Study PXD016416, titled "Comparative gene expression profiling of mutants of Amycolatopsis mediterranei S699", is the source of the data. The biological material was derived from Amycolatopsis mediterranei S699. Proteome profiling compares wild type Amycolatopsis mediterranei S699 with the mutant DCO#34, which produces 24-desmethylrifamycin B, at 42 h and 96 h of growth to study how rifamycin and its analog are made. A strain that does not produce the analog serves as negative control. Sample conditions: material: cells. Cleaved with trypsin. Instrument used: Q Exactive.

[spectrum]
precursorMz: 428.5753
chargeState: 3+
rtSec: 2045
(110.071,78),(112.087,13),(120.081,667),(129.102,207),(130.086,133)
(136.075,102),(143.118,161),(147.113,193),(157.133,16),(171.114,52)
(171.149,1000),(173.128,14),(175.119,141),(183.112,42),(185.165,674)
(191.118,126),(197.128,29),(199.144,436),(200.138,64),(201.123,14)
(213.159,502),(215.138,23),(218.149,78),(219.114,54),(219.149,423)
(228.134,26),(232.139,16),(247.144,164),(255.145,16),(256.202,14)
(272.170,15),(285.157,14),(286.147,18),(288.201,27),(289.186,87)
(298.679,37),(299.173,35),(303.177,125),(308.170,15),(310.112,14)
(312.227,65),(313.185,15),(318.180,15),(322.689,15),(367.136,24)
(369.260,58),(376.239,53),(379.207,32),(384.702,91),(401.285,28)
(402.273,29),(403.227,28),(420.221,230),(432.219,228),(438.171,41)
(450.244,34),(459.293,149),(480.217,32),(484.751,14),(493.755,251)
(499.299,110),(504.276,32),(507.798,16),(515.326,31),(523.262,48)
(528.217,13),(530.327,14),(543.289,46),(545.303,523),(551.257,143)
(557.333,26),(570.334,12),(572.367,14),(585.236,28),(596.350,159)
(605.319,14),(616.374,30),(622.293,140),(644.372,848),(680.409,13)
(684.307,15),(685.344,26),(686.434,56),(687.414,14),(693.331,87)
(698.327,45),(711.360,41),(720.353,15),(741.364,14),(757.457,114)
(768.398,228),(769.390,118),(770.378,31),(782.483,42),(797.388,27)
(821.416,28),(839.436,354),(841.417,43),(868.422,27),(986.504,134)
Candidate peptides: {"VVVFAGDHGIAAK": 0.99}
Monoisotopic mass: 1282.7034 Da
Mass error: +0.5 ppm
Cleavages seen: 10 of 12
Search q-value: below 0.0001
From protein: Nicotinate-nucleotide--dimethylbenzimidazole phosphoribosyltransferase (cobT, A0A9R0NU94)
Organism: Amycolatopsis mediterranei
Neutral mass: 1282.704 Da
Order taken from the database: G6-D7
Labelled peaks:
mz,ion
171.15,a2
120.08,imm F
199.14,b2
219.15,int VF-CO
839.44,y9
493.76,y10++
420.22,y9++
768.40,y8
129.10,y1-H2O
147.11,y1
247.14,int VF
143.12,int GI-CO
596.35,y6
459.29,y5
986.50,y10
130.09,y1-NH3
191.12,int FA-CO
384.70,y8++
289.19,y3
110.07,imm H
218.15,y2
200.14,y2-H2O
219.11,int FA
171.11,int GI
543.29,y11++
298.68,y6++
379.21,int HGIA
402.27,y4
367.14,int GDHG
308.17,int HGI
313.19,int GIAA
318.18,int VFA
310.11,int GDH
201.12,y2-NH3
484.75,y10-H2O++